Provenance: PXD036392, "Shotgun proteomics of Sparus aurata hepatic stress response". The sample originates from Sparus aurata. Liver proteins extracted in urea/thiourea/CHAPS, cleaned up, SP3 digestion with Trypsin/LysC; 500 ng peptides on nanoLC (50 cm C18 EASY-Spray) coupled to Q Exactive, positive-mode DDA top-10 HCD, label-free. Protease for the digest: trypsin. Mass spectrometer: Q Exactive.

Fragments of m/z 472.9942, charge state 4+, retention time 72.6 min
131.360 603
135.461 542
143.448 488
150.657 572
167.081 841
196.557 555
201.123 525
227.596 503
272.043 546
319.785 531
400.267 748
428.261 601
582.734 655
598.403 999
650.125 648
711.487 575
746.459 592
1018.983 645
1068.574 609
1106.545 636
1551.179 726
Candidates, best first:
1) EMDDRTGFPELVVKPR [tentative, 60%]
Observed mass: 1887.948 Da
Peak identities:
598.403 y5
400.267 y3
711.487 y6